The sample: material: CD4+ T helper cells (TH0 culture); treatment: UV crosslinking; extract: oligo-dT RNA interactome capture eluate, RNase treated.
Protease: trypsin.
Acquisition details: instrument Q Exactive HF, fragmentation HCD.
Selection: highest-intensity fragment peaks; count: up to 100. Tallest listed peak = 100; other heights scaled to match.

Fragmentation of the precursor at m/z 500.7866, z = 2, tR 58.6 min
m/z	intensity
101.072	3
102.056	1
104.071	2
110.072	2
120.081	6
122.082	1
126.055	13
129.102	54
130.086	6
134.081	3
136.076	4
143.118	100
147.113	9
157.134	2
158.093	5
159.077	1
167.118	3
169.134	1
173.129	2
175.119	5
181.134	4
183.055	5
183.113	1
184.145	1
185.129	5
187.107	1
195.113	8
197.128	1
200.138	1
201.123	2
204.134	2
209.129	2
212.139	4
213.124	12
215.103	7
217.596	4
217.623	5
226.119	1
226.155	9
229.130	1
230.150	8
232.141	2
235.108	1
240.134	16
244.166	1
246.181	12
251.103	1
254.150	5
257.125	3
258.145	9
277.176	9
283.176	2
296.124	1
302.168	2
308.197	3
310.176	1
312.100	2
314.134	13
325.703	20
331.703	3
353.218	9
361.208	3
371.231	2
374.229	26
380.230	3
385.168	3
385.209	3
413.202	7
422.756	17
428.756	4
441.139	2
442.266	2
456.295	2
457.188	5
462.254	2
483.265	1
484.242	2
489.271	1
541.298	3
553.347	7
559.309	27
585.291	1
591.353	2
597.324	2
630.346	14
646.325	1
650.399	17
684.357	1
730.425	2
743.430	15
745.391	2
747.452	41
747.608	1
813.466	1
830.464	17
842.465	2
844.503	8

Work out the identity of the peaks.
147.113 is y1 +K; 246.181 is y2 +V; 361.208 is y3 +D; 462.254 is y4 +T; 559.309 is y5 +P; 630.346 is y6 +A; 743.430 is y7 +L; 830.464 is y8 +S; 258.145 is b2 +[Carbamidomethyl]-IS; 371.231 is b3 +L; 442.266 is b4 +A; 129.102 is y1-H2O; 130.086 is y1-NH3; 541.298 is y5-H2O; 240.134 is b2-H2O; 353.218 is b3-H2O; 143.118 is a1; 230.150 is a2; 296.124 is internal PTD-H2O; 314.134 is internal PTD; 413.202 is internal PTDV

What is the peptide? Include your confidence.
[Carbamidomethyl]-ISLAPTDVK (confidence 0.85) / none of these (confidence 0.15)